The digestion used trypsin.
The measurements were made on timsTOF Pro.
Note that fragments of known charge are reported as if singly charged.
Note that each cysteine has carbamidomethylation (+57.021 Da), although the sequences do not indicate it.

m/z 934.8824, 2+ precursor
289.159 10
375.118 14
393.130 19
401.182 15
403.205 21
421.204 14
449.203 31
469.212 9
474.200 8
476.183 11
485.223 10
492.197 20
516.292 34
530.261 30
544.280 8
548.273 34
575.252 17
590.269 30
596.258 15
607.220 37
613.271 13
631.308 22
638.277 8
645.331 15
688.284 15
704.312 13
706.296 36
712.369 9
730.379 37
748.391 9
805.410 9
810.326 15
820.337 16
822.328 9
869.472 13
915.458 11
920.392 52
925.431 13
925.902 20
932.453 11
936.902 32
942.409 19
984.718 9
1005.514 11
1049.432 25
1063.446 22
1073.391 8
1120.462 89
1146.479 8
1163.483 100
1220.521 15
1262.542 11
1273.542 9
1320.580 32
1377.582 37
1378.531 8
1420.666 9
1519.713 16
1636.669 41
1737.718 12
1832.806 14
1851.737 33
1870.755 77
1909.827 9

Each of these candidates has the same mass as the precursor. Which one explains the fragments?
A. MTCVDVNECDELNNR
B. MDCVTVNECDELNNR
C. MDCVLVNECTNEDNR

A
For the b and y ions, the match counts are 16 for A, 12 for B and 2 for C.

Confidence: 99%
Annotation: y2+ 289.159 | b3-H2O+ 375.118 | b3+ 393.130 | y3+ 403.205 | internal CVDV 474.200 | internal TCVD 476.183 | b4+ 492.197 | y4+ 516.292 | b5+ 607.220 | y5+ 645.331 | b6-H2O+ 688.284 | b6+ 706.296 | y13-NH3++ 810.326 | b7+ 820.337 | y7+ 920.392 | y8+ 1049.432 | y9+ 1163.483 | y10+ 1262.542 | y11+ 1377.582 | y13+ 1636.669 | y14+ 1737.718